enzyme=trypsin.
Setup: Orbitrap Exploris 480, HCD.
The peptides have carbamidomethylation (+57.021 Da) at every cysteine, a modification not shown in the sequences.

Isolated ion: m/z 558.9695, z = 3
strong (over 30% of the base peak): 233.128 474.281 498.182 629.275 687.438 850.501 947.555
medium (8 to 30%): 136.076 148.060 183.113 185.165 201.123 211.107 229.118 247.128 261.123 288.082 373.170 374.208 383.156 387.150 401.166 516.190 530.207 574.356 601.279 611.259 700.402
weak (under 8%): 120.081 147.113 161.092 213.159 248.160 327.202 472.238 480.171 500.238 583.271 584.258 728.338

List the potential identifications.
EVGDDIVPYLVNLTK [confident]

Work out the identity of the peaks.
m/z 947.555: y8+
m/z 687.438: y6+
m/z 498.182: b5-H2O+
m/z 474.281: y8++
m/z 850.501: y7+
m/z 629.275: b6+
m/z 233.128: PY-CO internal
m/z 201.123: a2+
m/z 574.356: y5+
m/z 288.082: GDD internal
m/z 261.123: PY internal
m/z 401.166: b4+
m/z 601.279: a6+
m/z 516.190: b5+
m/z 136.076: immonium Y
m/z 373.170: a4+
m/z 229.118: b2+
m/z 383.156: b4-H2O+
m/z 387.150: VGDD internal
m/z 374.208: PYL internal
m/z 700.402: PYLVNL internal
m/z 211.107: b2-H2O+
m/z 185.165: IV-CO internal
m/z 147.113: y1+
m/z 248.160: y2+
m/z 327.202: LVN internal
m/z 728.338: b7+
m/z 213.159: IV internal

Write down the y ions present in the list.
y1, y2, y5, y6, y7 and y8.